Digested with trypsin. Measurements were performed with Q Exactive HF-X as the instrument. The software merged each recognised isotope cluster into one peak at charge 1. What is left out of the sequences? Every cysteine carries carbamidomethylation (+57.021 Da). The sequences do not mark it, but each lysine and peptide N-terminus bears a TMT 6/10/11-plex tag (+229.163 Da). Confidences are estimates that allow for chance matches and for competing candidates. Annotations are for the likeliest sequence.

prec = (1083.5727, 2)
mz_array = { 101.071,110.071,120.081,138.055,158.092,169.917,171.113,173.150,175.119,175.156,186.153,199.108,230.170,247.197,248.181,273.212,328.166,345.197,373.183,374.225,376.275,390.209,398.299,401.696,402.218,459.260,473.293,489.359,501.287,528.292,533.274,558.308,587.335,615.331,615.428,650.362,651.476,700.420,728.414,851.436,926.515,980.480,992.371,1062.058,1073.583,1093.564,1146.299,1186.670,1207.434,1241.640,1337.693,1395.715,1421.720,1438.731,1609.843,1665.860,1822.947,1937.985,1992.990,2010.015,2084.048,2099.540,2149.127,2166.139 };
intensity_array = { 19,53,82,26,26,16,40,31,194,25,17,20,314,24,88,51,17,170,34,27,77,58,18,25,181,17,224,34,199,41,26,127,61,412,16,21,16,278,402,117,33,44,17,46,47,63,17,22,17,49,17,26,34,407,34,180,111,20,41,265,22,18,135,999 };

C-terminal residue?
Residue: arginine (R).

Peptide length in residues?
It has 19 residues.

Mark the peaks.
- 120.081: imm(F)
- 158.092: y_1-17
- 171.113: internal GL
- 175.119: y_1
- 199.108: internal PT
- 230.170: whole tag
- 345.197: b_1
- 373.183: y_4-17
- 374.225: a_2
- 390.209: y_4
- 402.218: b_2
- 459.260: internal LPTF
- 473.293: a_3
- 501.287: b_3
- 558.308: b_4
- 587.335: a_5
- 615.331: b_5
- 650.362: y_6
- 700.420: a_6
- 728.414: b_6
- 851.436: y_8
- 926.515: b_8
- 980.480: y_9
- 1073.583: b_9
- 1093.564: y_10
- 1186.670: b_10
- 1438.731: y_13
- 1665.860: y_16
- 2166.139: parent

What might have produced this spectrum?
DGVGGLPTFLENSFIGSAR
P(correct): 99%

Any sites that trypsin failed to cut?
Zero missed sites.

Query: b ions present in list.
b1, b2, b3, b4, b5, b6, b8, b9 and b10.

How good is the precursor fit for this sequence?
Theoretical m/z 1083.5733; mass error -0.5 ppm.